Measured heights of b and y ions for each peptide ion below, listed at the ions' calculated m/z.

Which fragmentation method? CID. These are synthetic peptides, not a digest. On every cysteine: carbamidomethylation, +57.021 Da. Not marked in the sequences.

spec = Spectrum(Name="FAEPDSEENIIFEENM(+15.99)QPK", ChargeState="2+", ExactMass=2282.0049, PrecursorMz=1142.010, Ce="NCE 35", masses=np.array([372.2242,519.2595,560.2351,576.2737,633.3025,647.2672,762.3451,776.3098,818.8798,862.3958,891.3876,905.3523,968.4357,1019.3953,1032.9569,1038.4561,1132.4794,1151.5402,1245.5634,1264.6241,1378.6671,1392.6318,1507.7097,1521.6744,1636.7523,1650.7169,1723.7843]), heights=np.array([10,20,10,10,80,10,130,30,60,10,210,40,999,40,120,519,80,220,140,50,100,60,60,40,20,20,50]), annotation=["y3","y4","b5","y9++","y5","b6","y6","b7","y13++","y14++","y7","b8","y16++","b9","y17++","y8","b10","y9","b11","y10","y11","b12","y12","b13","y13","b14","y14"])

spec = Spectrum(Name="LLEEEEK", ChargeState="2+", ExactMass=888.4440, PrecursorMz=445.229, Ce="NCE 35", masses=np.array([147.1128,227.1754,276.1554,356.2180,388.6873,405.1980,485.2606,534.2406,614.3032,663.2832,743.3458,776.3672]), heights=np.array([20,260,40,80,50,20,10,140,40,999,40,140]), annotation=["y1","b2","y2","b3","y6++","y3","b4","y4","b5","y5","b6","y6"])

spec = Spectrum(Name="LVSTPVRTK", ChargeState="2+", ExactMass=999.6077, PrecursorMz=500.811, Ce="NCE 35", masses=np.array([213.1598,248.1605,300.1918,300.6950,351.2189,377.2345,394.7349,401.2395,404.2616,444.2691,600.3828,701.4304,753.4617,788.4625,854.5094,887.5309]), heights=np.array([260,10,50,210,30,30,509,20,40,160,789,150,50,999,30,20]), annotation=["b2","y2","b3","y5++","y6++","b7++","y7++","b4","y3","y8++","y5","y6","b7","y7","b8","y8"])

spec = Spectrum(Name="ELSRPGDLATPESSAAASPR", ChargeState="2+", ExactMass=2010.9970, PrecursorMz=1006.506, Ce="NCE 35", masses=np.array([486.2671,501.2780,572.3151,640.3413,659.3471,715.3495,720.8519,746.3792,755.3682,756.3704,763.8759,868.4523,870.9236,875.4218,885.4424,919.4500,939.4894,941.9845,972.4745,1040.5371,1073.5222,1144.5593,1257.6433,1266.6324,1372.6703,1511.7336,1526.7445,1582.7708,1653.8079,1740.8398,1837.8927]), heights=np.array([40,10,10,20,20,20,10,150,819,170,10,30,20,20,20,30,60,80,110,60,20,50,999,100,20,20,60,10,30,20,20]), annotation=["b4","y5","y6","b6","y7","y15++","b14++","y8","b7","b15++","y16++","b8","b18++","y9","y18++","b19++","b9","y19++","y10","b10","y11","y12","y13","b12","y14","b15","y16","b16","b17","b18","b19"])

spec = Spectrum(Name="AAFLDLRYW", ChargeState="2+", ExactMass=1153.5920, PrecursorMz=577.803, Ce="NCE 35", masses=np.array([205.0972,290.1499,368.1605,376.6899,394.2267,403.2340,433.2320,475.7584,506.7662,518.2609,524.2616,542.2847,631.3450,637.3456,752.3726,787.4461,865.4567,950.5094,1012.5251]), heights=np.array([110,260,340,70,20,180,20,20,999,210,260,90,160,320,939,470,380,460,150]), annotation=["y1","b3","y2","y5++","b7++","b4","y6++","b8++","y7++","b5","y3","y8++","b6","y4","y5","b7","y6","b8","y7"])

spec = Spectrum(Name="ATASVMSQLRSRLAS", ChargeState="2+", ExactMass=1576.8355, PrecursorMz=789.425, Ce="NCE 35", masses=np.array([244.1292,331.1612,401.7483,430.2296,446.2722,465.7776,509.2936,523.2766,533.3042,561.2701,566.7926,574.8138,624.3481,644.8431,648.3021,667.8641,689.4053,701.3852,703.3826,736.9037,753.9065,776.3607,802.4894,889.4448,930.5479,1017.5800,1045.5459,1132.5779,1148.6205,1247.6888]), heights=np.array([13,51,25,63,76,25,25,25,253,38,25,89,177,885,51,215,76,291,152,999,89,25,38,51,38,76,253,291,63,63]), annotation=["b3","b4","y7++","b5","y4","y8++","y9++","b10++","y5","b6","b11++","y10++","y11++","b12++","b7","y12++","y6","b13++","y13++","b14++","y14++","b8","y7","b9","y8","y9","b10","b11","y10","y11"])

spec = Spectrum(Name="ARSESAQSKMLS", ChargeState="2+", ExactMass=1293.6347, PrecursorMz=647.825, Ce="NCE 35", masses=np.array([219.1339,228.1455,315.1775,350.1744,365.6776,382.7022,426.2182,444.2201,473.2411,478.2694,490.7395,531.2521,534.2555,538.7613,565.3014,595.3033,602.2892,612.3061,730.3478,764.3971,817.3799,851.4291,945.4749,980.4717,1067.5038,1076.5153]), heights=np.array([24,24,24,36,12,12,24,119,83,83,12,119,36,999,155,904,262,107,761,24,392,71,511,24,24,48]), annotation=["y2","b2","b3","y3","b7++","y7++","y8++","b4","b9++","y4","y9++","b5","y10++","b10++","y5","b11++","b6","y11++","b7","y7","b8","y8","b9","y9","y10","b10"])

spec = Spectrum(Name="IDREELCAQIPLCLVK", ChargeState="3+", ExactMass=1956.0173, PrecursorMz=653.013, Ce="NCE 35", masses=np.array([365.2200,385.2194,421.7621,458.7133,485.7914,494.2318,514.2620,519.2960,521.3099,558.2611,601.3252,614.8032,632.3800,643.3046,729.4327,756.3887,799.8869,842.5168,856.4290,905.9631,916.4193,922.4739,970.5754,987.4564,1041.6125,1115.5150,1228.5990]), heights=np.array([130,10,50,20,40,50,20,20,40,340,200,999,20,140,959,40,30,140,60,140,40,60,60,30,20,100,70]), annotation=["y6++","b3","y7++","b7++","y8++","b8++","b4","y4","y9++","b9++","y10++","b10++","y5","b5","y6","b6","b13++","y7","b14++","b15++","b7","y15++","y8","b8","y9","b9","b10"])